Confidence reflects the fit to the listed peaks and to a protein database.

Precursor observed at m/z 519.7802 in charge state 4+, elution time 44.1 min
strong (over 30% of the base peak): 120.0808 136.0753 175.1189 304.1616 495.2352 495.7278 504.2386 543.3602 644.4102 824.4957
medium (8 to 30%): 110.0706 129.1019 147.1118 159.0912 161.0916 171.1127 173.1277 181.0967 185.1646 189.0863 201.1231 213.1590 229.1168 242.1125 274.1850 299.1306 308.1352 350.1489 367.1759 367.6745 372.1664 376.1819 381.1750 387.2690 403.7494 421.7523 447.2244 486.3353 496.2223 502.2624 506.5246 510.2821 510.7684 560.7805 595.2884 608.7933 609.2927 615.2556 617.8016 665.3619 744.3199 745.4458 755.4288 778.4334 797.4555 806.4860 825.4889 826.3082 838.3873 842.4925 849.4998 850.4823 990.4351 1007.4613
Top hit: QHHQTFLDLNPTTGVIVR
ID confidence: near certain
Could also be: none
Chemical formula: C92H146N28O27 | Precursor error: +0.2 ppm | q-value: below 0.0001
Fragment assignments:
| m/z | ion |
|---|---|
| 110.0706 | immonium H |
| 120.0808 | immonium F |
| 175.1189 | y_1 |
| 185.1646 | int(VI-28) |
| 201.1231 | int(LD-28) |
| 213.1590 | int(VI) |
| 229.1168 | int(LD) |
| 274.1850 | y_2 |
| 308.1352 | b_5-17^2 |
| 376.1819 | int(FLD) |
| 381.1750 | b_6-18^2 |
| 387.2690 | y_3 |
| 421.7523 | y_8^2 |
| 486.3353 | y_4 |
| 495.2352 | b_8-18^2 |
| 495.7278 | b_8-17^2 |
| 504.2386 | b_8^2 |
| 543.3602 | y_5 |
| 560.7805 | b_9^2 |
| 608.7933 | b_10-18^2 |
| 609.2927 | b_10-17^2 |
| 615.2556 | b_5-17 |
| 617.8016 | b_10^2 |
| 644.4102 | y_6 |
| 745.4458 | y_7 |
| 824.4957 | y_8-18 |
| 825.4889 | y_8-17 |
| 990.4351 | b_8-17 |
| 1007.4613 | b_8 |

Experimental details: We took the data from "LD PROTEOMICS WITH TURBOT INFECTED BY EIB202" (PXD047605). The sample analysed here came from Scophthalmus maximus. Recorded for this sample: material: liver lipid droplets; time: 48 hours post-injection; treatment: PBS injection (control). Digestion: trypsin. MS/MS on Q Exactive HF, fragmentation by HCD.